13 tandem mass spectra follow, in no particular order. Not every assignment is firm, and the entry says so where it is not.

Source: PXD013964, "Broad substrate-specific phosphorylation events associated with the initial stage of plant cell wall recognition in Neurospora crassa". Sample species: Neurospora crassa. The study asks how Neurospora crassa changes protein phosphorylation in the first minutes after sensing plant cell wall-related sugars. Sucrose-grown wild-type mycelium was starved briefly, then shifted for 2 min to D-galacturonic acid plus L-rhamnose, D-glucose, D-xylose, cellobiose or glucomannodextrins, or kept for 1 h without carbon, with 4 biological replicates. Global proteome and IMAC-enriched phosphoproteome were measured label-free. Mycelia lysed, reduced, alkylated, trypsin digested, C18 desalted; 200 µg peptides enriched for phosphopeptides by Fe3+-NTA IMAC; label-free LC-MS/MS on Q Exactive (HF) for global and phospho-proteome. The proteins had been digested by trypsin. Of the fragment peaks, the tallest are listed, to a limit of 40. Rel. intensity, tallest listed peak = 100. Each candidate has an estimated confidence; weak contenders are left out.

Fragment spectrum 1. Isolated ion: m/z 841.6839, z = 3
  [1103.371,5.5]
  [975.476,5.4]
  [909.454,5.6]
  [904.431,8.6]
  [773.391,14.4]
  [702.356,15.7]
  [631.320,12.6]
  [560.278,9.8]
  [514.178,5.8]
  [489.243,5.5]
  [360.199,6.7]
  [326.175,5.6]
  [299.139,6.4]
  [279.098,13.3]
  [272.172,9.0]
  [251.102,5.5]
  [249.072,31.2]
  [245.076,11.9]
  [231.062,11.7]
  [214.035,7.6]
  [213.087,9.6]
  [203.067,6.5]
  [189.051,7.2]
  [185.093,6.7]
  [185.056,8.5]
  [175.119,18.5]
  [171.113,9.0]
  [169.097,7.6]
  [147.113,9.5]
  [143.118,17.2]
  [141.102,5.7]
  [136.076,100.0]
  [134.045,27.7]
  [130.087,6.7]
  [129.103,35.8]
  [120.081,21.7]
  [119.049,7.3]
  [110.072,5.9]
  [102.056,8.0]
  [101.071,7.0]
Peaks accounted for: {"175.12": "y1", "360.20": "y3", "489.24": "y4", "560.28": "y5", "631.32": "y6", "702.36": "y7", "773.39": "y8", "904.43": "y9", "975.48": "y10", "1103.37": "b9", "102.06": "immonium E"}
Hits:
  RDS[Phospho]S[Phospho]TAPDLISDEAMAAAAEANR with an M+1 precursor (unlikely, 25%)
  RDSS[Phospho]T[Phospho]APDLISDEAMAAAAEANR with an M+1 precursor (unlikely, 25%)
  RDS[Phospho]ST[Phospho]APDLISDEAMAAAAEANR with an M+1 precursor (unlikely, 25%)
The fragments leave the site open.

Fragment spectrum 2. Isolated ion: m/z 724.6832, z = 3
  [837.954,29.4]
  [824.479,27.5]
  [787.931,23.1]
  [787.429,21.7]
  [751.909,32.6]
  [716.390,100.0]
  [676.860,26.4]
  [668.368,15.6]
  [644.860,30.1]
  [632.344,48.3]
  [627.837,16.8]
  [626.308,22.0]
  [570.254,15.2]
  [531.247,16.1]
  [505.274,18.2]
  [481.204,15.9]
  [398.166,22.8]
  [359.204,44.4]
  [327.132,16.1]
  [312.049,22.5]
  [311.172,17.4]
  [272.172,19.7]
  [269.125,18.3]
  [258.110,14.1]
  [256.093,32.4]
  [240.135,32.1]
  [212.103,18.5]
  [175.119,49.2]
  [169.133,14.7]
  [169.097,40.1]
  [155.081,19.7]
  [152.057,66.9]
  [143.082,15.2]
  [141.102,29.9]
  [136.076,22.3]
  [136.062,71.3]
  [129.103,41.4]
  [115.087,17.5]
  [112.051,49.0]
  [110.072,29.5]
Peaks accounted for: {"175.12": "y1", "272.17": "y2", "824.48": "y7", "632.34": "y12²⁺", "716.39": "y14²⁺", "751.91": "y15²⁺", "787.43": "y16²⁺", "837.95": "y17²⁺", "143.08": "b2", "212.10": "b3-H3PO4", "269.13": "b4-H3PO4", "398.17": "b5-H3PO4", "570.25": "b7-H3PO4", "115.09": "a2", "240.14": "int AAP", "311.17": "int AAPA", "787.93": "y16²⁺ isotope"}
Hits:
  AAS[Phospho]GETAAPAPAAAEPVAERPR with an M+2 precursor (confident, 98%)
Protein's organism: Neurospora crassa

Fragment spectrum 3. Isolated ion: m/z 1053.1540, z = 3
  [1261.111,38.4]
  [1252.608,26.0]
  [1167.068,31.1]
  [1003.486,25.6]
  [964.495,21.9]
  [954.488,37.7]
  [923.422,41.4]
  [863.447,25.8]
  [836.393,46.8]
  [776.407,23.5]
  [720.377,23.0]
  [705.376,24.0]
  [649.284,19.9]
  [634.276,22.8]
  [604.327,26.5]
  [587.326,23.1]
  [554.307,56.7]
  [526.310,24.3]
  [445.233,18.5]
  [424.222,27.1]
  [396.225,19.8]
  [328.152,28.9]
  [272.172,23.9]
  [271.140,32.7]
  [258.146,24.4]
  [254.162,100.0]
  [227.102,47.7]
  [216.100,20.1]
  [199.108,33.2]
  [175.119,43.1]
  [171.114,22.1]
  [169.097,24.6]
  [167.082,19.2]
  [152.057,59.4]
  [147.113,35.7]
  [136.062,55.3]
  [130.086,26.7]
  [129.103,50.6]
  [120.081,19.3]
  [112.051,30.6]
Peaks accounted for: {"147.11": "y1", "604.33": "y5", "705.38": "y6", "776.41": "y7", "863.45": "y8", "964.50": "y9", "254.16": "b2", "554.31": "b5", "129.10": "y1-H2O", "130.09": "y1-NH3", "258.15": "y2-H2O", "1252.61": "y25-H3PO4²⁺", "720.38": "b7-H3PO4", "526.31": "a5", "328.15": "int PTE"}
Hits:
  RPSNVPS[Phospho]PTESTAALDTDGNTTSATTNLEK with an M+2 precursor (likely, 65%)
  RPSNVPSPTES[Phospho]TAALDTDGNTTSATTNLEK with an M+2 precursor (unlikely, 10%)
The fragments leave the site open.

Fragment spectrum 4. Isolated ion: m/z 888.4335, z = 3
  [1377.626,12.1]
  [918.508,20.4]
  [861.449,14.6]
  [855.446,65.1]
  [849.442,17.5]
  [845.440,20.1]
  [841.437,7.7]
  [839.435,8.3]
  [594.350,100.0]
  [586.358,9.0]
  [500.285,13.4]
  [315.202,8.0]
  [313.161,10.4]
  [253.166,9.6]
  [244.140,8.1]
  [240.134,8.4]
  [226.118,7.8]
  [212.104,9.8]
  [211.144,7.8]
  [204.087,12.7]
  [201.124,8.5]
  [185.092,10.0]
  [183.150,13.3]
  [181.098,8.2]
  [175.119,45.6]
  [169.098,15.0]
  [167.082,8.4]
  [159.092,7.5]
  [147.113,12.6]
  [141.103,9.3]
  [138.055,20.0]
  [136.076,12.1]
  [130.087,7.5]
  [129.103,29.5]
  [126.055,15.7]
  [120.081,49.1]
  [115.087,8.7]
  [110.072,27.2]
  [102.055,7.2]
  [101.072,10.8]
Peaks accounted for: {"175.12": "y1", "918.51": "y8", "594.35": "y10²⁺", "244.14": "b2", "313.16": "b3-H3PO4", "1377.63": "b15-H3PO4", "855.45": "precursor-H3PO4³⁺", "136.08": "immonium Y"}
Hits:
  RSS[Phospho]TSSGTGSTASIDLRPYSLPSVR with an M+1 precursor (unlikely, 20%)
  RSSTS[Phospho]SGTGSTASIDLRPYSLPSVR with an M+1 precursor (unlikely, 10%)
  RSSTSS[Phospho]GTGSTASIDLRPYSLPSVR with an M+1 precursor (unlikely, 5%)
  RSST[Phospho]SSGTGSTASIDLRPYSLPSVR with an M+1 precursor (unlikely, 5%)
The fragments leave the site open.

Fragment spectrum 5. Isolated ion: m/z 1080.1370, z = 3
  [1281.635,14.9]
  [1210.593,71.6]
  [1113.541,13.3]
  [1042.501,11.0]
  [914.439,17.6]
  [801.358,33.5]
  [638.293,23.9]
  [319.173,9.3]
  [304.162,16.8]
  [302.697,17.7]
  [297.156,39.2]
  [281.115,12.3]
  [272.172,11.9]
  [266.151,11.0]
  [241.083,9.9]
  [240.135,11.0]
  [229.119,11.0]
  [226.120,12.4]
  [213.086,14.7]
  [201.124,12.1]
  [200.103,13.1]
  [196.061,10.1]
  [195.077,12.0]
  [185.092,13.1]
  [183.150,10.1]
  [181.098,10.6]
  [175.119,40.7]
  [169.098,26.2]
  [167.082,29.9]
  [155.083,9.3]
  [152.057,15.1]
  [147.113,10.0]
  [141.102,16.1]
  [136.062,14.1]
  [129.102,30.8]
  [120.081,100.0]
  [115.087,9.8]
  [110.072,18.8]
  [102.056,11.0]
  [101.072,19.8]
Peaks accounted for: {"175.12": "y1", "319.17": "y3", "638.29": "y6", "801.36": "y7", "914.44": "y8", "1042.50": "y9", "1113.54": "y10", "1210.59": "y11", "1281.64": "y12", "141.10": "int AP-CO", "169.10": "int AP", "200.10": "int AQ", "201.12": "int VT", "229.12": "int ID", "240.14": "int APA", "297.16": "int PAQ", "101.07": "immonium Q", "110.07": "immonium H", "120.08": "immonium F"}
Hits:
  S[Phospho]STFIDGIHDVTDQDNMAPAQLYSTMSGR with an M+1 precursor (possible, 50%)
  SS[Phospho]TFIDGIHDVTDQDNMAPAQLYSTMSGR with an M+1 precursor (unlikely, 20%)
  SST[Phospho]FIDGIHDVTDQDNMAPAQLYSTMSGR with an M+1 precursor (unlikely, 15%)
The fragments leave the site open.
Protein's organism: Neurospora crassa

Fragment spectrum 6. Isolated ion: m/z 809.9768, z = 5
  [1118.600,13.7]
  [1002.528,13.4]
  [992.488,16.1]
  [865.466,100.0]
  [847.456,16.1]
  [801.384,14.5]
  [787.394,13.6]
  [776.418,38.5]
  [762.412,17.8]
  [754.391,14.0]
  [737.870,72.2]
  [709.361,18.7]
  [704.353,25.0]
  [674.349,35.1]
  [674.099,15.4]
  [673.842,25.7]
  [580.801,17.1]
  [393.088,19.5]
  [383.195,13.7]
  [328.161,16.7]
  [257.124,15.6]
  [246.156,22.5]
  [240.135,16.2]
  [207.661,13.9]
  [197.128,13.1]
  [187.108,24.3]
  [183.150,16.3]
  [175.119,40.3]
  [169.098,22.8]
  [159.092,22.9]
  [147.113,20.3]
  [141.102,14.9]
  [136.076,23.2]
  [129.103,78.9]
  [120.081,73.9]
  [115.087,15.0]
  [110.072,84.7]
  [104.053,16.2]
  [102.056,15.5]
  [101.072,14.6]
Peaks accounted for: {"175.12": "y1", "865.47": "y9", "1002.53": "y10", "580.80": "y12²⁺", "673.84": "y13²⁺", "709.36": "y14²⁺", "737.87": "y15²⁺", "847.46": "y9-H2O", "240.14": "b2-H2O", "141.10": "int PA-CO", "169.10": "int PA", "383.20": "int PSTP", "102.06": "immonium E", "104.05": "immonium M", "110.07": "immonium H", "120.08": "immonium F", "159.09": "immonium W", "674.35": "y13²⁺ isotope"}
Hits:
  KESFASTSMS[Phospho]PTTSHPSTPAVDSGVGAWGTHPAASAVHGR with an M+2 precursor (unlikely, 25%)
  KESFASTSMSPTTSHPST[Phospho]PAVDSGVGAWGTHPAASAVHGR with an M+2 precursor (unlikely, 5%)
The fragments leave the site open.

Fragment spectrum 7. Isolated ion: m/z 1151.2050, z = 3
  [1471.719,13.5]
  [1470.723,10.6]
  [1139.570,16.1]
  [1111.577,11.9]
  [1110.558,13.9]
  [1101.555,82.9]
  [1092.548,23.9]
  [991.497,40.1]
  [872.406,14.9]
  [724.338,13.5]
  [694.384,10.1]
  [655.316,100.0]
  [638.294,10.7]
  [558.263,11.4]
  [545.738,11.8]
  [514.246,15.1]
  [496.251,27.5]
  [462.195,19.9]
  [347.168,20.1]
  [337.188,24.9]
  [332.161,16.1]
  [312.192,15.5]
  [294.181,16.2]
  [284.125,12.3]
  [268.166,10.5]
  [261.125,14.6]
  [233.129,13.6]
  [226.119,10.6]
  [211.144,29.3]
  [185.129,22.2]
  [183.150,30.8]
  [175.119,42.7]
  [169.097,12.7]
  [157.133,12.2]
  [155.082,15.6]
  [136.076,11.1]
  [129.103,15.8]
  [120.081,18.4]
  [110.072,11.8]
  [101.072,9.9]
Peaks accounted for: {"175.12": "y1", "724.34": "y5", "332.16": "b3", "101.07": "immonium Q", "120.08": "immonium F", "136.08": "immonium Y"}
Hits:
  TVMIDIEQYQRDTGQ[Deamidated]EFETAEKIYEEQR with an M+1 precursor (unlikely, 15%)
  TVMIDIEQYQ[Deamidated]RDTGQEFETAEKIYEEQR with an M+1 precursor (unlikely, 10%)
  TVMIDIEQ[Deamidated]YQRDTGQEFETAEKIYEEQR with an M+1 precursor (unlikely, 10%)
  TVMIDIEQYQRDTGQEFETAEKIYEEQR with an M+2 precursor (unlikely, 10%)
Deamidation and a 13C precursor both add about 1 Da.

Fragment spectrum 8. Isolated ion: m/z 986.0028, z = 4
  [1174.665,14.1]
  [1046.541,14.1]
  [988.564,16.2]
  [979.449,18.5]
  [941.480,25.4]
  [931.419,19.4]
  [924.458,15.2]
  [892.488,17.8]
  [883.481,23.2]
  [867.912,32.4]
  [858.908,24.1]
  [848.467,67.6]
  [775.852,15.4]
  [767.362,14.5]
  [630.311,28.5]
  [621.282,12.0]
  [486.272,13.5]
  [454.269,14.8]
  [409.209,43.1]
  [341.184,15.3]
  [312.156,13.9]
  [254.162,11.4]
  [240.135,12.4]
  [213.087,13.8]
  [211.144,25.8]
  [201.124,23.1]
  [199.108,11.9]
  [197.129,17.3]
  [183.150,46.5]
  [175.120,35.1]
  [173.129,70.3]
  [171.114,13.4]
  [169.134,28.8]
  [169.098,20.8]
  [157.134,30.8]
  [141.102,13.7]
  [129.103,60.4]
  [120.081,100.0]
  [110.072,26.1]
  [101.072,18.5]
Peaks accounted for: {"175.12": "y1", "1174.67": "y11", "941.48": "y18²⁺", "1046.54": "y20²⁺", "848.47": "b8", "867.91": "b17²⁺", "924.46": "b18²⁺", "892.49": "y18-H3PO4²⁺", "858.91": "b17-H2O²⁺", "157.13": "a2", "341.18": "int PVSG", "454.27": "int PVSGI", "101.07": "immonium Q", "110.07": "immonium H", "120.08": "immonium F"}
Hits:
  AIPRPQQGHSTNSSESGIPIPVSGISS[Phospho]PTKPTSAFGLR with an M+2 precursor (possible, 40%)
  AIPRPQQGHSTNSSESGIPIPVSGIS[Phospho]SPTKPTSAFGLR with an M+2 precursor (unlikely, 10%)
  AIPRPQQGHSTNSSESGIPIPVS[Phospho]GISSPTKPTSAFGLR with an M+2 precursor (unlikely, 5%)
The fragments leave the site open.

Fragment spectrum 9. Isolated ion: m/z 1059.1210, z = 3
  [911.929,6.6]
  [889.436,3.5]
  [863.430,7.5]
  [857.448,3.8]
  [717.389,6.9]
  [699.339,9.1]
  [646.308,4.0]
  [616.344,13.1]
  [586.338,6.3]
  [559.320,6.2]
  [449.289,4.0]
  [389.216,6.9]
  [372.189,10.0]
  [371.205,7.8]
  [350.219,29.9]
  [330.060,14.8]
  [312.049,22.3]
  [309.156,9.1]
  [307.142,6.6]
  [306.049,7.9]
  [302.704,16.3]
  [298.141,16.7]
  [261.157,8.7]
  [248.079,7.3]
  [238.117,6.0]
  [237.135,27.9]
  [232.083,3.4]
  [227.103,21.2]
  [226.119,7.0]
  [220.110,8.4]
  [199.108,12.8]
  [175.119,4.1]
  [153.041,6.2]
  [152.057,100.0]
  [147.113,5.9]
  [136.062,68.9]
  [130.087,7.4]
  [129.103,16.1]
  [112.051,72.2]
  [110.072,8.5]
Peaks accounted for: {"147.11": "y1", "261.16": "y2", "389.22": "y3", "559.32": "y5", "616.34": "y6", "717.39": "y7", "237.14": "b2", "350.22": "b3", "449.29": "b4", "129.10": "y1-H2O", "130.09": "y1-NH3", "371.21": "y3-H2O", "372.19": "y3-NH3", "857.45": "y9-H3PO4", "298.14": "int APE", "110.07": "immonium H"}
Hits:
  VHLVGDSNSNSGSAS[Phospho]PAPEASSSS[Phospho]ATGGIQNK with an M+2 precursor (unlikely, 10%)
  VHLVGDSNSNSGSAS[Phospho]PAPEASSS[Phospho]SATGGIQNK with an M+2 precursor (unlikely, 5%)
  VHLVGDSNSNSGSAS[Phospho]PAPEASS[Phospho]SSATGGIQNK with an M+2 precursor (unlikely, 5%)
  VHLVGDSNSNSGSAS[Phospho]PAPEAS[Phospho]SSSATGGIQNK with an M+2 precursor (unlikely, 5%)
The fragments leave the site open.

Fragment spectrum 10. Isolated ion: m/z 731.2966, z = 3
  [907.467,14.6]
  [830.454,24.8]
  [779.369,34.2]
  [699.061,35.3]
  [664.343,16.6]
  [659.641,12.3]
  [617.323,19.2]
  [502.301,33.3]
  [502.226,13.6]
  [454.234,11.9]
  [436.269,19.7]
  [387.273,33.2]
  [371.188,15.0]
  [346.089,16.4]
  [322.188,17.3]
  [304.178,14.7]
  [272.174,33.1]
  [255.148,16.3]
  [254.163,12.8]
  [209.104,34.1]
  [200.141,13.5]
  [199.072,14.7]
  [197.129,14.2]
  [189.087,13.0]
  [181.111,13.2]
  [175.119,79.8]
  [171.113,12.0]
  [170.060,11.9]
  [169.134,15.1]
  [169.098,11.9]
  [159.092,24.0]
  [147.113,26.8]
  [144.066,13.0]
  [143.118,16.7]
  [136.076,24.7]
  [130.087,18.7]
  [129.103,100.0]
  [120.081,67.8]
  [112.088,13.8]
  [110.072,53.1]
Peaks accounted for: {"175.12": "y1", "322.19": "y2", "664.34": "y5", "779.37": "y6", "907.47": "y7", "454.23": "y7²⁺", "304.18": "y2-H2O", "371.19": "b3-H3PO4", "502.23": "b4-H3PO4", "112.09": "immonium R-NH3", "120.08": "immonium F"}
Hits:
  RMT[Phospho]MSS[Phospho]PEGFKDENVFR with an M+1 precursor (possible, 50%)
  RMTMS[Phospho]S[Phospho]PEGFKDENVFR with an M+1 precursor (unlikely, 20%)
  RMT[Phospho]MS[Phospho]SPEGFKDENVFR with an M+1 precursor (unlikely, 20%)
The fragments leave the site open.
Protein's organism: Neurospora crassa

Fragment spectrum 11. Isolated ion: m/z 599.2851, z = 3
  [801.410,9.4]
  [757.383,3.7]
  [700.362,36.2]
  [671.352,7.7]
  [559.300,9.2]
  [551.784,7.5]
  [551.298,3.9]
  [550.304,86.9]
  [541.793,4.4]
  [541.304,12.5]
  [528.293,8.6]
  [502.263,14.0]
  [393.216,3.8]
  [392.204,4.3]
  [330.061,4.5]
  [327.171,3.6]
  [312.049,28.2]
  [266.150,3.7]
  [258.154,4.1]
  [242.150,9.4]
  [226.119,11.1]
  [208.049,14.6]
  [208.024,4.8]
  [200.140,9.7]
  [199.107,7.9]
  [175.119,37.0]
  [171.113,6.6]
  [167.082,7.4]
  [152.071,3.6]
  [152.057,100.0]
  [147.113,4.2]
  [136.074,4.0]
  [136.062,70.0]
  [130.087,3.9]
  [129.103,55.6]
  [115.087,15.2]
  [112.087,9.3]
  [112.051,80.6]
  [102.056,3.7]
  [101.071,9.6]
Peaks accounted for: {"175.12": "y1", "502.26": "y4", "700.36": "y6", "801.41": "y7", "258.15": "b2", "392.20": "y7-H2O²⁺", "671.35": "b6-H3PO4", "101.07": "immonium Q", "102.06": "immonium E", "112.09": "immonium R-NH3"}
Hits:
  RTSKS[Phospho]EPQTPTPTER with an M+1 precursor (possible, 50%)
  RTS[Phospho]KSEPQTPTPTER with an M+1 precursor (unlikely, 30%)
  RTSKSEPQT[Phospho]PTPTER with an M+1 precursor (unlikely, 5%)
The fragments leave the site open.
Protein's organism: Neurospora crassa

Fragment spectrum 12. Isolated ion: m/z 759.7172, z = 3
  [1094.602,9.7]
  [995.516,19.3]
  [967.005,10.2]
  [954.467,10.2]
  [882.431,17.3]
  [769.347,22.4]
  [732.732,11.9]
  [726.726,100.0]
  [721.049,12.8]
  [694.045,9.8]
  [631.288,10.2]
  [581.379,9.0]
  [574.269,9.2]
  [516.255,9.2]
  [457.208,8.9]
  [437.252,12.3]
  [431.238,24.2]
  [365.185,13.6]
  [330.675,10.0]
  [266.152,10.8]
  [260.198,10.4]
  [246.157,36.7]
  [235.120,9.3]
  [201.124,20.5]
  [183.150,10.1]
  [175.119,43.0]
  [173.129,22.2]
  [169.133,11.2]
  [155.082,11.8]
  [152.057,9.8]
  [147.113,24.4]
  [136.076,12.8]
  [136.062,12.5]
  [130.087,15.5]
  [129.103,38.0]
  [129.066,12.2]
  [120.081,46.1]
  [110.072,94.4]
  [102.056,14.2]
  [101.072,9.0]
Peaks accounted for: {"175.12": "y1", "246.16": "y2", "266.15": "y4²⁺", "330.68": "y5²⁺", "155.08": "b2", "769.35": "b7", "882.43": "b8", "995.52": "b9", "365.19": "y6-H3PO4²⁺", "967.01": "b17-H3PO4²⁺", "726.73": "precursor-H3PO4³⁺", "102.06": "immonium E"}
Hits:
  GPVREDDILVLLES[Phospho]EREAR with an M+1 precursor (confident, 99%)
Protein's organism: Neurospora crassa

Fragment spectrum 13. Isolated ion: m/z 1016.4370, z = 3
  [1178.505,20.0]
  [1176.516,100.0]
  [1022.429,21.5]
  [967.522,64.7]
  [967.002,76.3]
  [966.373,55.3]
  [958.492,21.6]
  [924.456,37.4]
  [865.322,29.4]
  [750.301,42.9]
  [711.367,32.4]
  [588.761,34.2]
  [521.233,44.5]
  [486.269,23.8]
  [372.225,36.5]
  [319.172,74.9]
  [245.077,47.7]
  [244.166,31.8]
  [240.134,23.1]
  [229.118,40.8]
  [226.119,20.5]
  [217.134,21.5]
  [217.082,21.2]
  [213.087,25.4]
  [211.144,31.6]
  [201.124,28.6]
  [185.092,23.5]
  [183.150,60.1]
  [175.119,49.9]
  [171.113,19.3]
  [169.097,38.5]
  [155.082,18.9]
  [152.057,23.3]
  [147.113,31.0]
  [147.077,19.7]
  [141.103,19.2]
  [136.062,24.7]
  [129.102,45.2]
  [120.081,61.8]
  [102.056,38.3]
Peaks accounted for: {"175.12": "y1", "319.17": "y3", "521.23": "y5", "750.30": "y7", "865.32": "y8", "966.37": "y9", "1176.52": "y11", "588.76": "y11²⁺", "711.37": "b8-H3PO4", "147.08": "a2", "102.06": "immonium E"}
Hits:
  SSGSIS[Phospho]PISESADELVETPLTDNDSDSGR with an M+2 precursor (possible, 50%)
  SSGS[Phospho]ISPISESADELVETPLTDNDSDSGR with an M+2 precursor (unlikely, 10%)
  S[Phospho]SGSISPISESADELVETPLTDNDSDSGR with an M+2 precursor (unlikely, 10%)
  SS[Phospho]GSISPISESADELVETPLTDNDSDSGR with an M+2 precursor (unlikely, 10%)
The fragments leave the site open.